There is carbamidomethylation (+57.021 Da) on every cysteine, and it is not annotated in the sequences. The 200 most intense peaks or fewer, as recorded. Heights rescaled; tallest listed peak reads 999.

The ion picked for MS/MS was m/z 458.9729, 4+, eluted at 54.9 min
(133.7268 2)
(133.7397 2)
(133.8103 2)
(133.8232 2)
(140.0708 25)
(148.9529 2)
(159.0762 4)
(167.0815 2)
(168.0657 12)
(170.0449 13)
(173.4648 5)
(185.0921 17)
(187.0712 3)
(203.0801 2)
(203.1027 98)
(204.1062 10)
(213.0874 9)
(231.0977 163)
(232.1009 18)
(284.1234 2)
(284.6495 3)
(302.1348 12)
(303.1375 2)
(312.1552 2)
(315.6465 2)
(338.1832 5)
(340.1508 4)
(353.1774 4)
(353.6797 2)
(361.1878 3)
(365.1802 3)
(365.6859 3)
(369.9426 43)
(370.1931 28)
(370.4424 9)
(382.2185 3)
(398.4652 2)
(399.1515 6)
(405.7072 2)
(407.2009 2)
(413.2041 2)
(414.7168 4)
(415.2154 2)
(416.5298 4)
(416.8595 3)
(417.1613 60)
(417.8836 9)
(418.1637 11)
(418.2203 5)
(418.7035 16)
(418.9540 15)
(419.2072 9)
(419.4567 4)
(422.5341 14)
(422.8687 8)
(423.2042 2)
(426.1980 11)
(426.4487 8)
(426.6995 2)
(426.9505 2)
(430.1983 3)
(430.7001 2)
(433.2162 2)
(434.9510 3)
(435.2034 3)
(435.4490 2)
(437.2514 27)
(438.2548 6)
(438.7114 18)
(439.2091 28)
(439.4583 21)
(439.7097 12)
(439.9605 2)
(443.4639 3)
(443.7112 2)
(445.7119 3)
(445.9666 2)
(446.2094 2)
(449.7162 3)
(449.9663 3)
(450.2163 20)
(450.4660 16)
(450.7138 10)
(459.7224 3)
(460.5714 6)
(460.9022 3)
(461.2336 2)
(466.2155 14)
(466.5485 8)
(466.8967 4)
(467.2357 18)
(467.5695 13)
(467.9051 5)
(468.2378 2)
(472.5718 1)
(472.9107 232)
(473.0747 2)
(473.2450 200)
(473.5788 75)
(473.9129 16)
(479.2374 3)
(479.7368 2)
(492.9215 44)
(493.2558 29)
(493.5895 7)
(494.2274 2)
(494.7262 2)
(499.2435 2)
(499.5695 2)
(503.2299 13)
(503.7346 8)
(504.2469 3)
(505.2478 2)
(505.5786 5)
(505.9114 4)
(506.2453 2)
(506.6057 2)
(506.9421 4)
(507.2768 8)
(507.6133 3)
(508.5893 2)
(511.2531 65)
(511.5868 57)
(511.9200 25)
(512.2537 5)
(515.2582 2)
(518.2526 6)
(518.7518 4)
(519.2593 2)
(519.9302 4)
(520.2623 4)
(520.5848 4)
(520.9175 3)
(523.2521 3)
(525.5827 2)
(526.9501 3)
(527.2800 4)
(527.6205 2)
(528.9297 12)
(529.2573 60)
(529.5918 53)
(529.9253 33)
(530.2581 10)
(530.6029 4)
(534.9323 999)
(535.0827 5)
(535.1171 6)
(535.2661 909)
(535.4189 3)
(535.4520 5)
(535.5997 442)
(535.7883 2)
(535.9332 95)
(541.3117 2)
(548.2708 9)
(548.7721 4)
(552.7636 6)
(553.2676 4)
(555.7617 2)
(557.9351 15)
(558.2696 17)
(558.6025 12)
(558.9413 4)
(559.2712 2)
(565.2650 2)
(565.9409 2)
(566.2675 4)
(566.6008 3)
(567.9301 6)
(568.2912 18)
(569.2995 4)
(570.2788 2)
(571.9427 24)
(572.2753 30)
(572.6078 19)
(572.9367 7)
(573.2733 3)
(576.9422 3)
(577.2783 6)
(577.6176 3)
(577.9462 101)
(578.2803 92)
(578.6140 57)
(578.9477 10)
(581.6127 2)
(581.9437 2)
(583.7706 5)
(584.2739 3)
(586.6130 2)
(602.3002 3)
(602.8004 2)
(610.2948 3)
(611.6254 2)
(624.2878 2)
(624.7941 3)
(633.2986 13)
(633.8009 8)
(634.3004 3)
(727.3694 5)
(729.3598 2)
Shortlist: {"TEADGRVVEGNHMVYR": "99%"}
Formula: C76H121N25O26S | Calculated monoisotopic mass: 1831.8635 Da | Explained intensity: 80% | Cleavages seen: 12 of 15 | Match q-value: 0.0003 | Organism: Mus musculus | Measured neutral mass: 1831.862 Da | Order not shown by the fragments: G5-R6, G10-N11, Y15-R16
Ion assignments: 338.1832 -> y2 | 437.2514 -> y3 | 568.2912 -> y4 | 284.6495 -> y4 2+ | 353.1774 -> y5 2+ | 438.7114 -> y7 2+ | 503.2299 -> y8 2+ | 552.7636 -> y9 2+ | 602.3002 -> y10 2+ | 472.9107 -> y12 3+ | 511.2531 -> y13 3+ | 534.9323 -> y14 3+ | 577.9462 -> y15 3+ | 231.0977 -> b2 | 302.1348 -> b3 | 417.1613 -> b4 | 315.6465 -> b6 2+ | 729.3598 -> b7 | 365.1802 -> b7 2+ | 414.7168 -> b8 2+ | 479.2374 -> b9 2+ | 633.2986 -> b12 2+ | 422.5341 -> b12 3+ | 466.2155 -> b13 3+ | 430.1983 -> y7-NH3 2+ | 494.2274 -> y8-H2O 2+ | 213.0874 -> b2-H2O | 284.1234 -> b3-H2O | 399.1515 -> b4-H2O | 405.7072 -> b8-H2O 2+ | 555.7617 -> b11-H2O 2+ | 624.2878 -> b12-H2O 2+ | 203.1027 -> a2 | 611.6254 -> parent 3+ | 159.0762 -> internal AD-CO | 187.0712 -> internal AD | 204.1062 -> a2 isotope | 232.1009 -> b2 isotope | 303.1375 -> b3 isotope | 353.6797 -> y5 2+ isotope | 415.2154 -> b8 2+ isotope | 418.1637 -> b4 isotope | 422.8687 -> b12 3+ isotope | 423.2042 -> b12 3+ 2nd isotope | 430.7001 -> y7-NH3 2+ isotope | 438.2548 -> y3 isotope | 466.5485 -> b13 3+ isotope | 473.2450 -> y12 3+ isotope | 473.5788 -> y12 3+ 2nd isotope | 473.9129 -> y12 3+ 3rd isotope | 479.7368 -> b9 2+ isotope | 494.7262 -> y8-H2O 2+ isotope | 503.7346 -> y8 2+ isotope | 511.5868 -> y13 3+ isotope | 511.9200 -> y13 3+ 2nd isotope | 512.2537 -> y13 3+ 3rd isotope | 535.2661 -> y14 3+ isotope | 535.5997 -> y14 3+ 2nd isotope | 535.9332 -> y14 3+ 3rd isotope | 553.2676 -> y9 2+ isotope | 569.2995 -> y4 isotope | 578.2803 -> y15 3+ isotope | 578.6140 -> y15 3+ 2nd isotope | 578.9477 -> y15 3+ 3rd isotope | 602.8004 -> y10 2+ isotope | 624.7941 -> b12-H2O 2+ isotope | 633.8009 -> b12 2+ isotope | 634.3004 -> b12 2+ 2nd isotope

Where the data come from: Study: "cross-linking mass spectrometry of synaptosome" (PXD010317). In terms of species, the sample is from Mus musculus. The sample: run type: fraction series; strain: C57BL/6; material: hippocampus; extract: synaptosome fraction; treatment: DSSO cross-linking; fraction: SCX fraction 19. The digestion used trypsin. Mass spectrometer LTQ Orbitrap Elite, fragmentation CID.